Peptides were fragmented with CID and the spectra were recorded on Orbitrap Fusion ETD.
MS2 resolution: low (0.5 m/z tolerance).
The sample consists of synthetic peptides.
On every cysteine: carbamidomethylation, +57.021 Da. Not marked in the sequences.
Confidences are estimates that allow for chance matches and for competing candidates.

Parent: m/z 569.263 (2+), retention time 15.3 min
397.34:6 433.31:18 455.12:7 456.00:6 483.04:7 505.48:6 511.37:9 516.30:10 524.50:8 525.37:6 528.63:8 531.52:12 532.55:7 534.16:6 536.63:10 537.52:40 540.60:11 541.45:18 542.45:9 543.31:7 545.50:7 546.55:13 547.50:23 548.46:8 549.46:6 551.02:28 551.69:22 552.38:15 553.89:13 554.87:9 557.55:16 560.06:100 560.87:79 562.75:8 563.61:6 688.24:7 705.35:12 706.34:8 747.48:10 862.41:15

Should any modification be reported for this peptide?
Yep: oxidation on M1.

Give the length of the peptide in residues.
11 residues long.

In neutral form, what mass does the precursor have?
Mass (neutral) 1136.511 Da, computed as (m/z − 1.00728) × 2.

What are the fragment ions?
| m/z | ion |
|---|---|
| 433.31 | y4 |
| 560.06 | precursor-H2O^2 |
| 688.24 | b7-NH3 |
| 705.35 | b7 |
| 747.48 | y7 |
| 862.41 | y8 |

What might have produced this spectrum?
M(+15.99)GADSNITNKA - very strong, 98%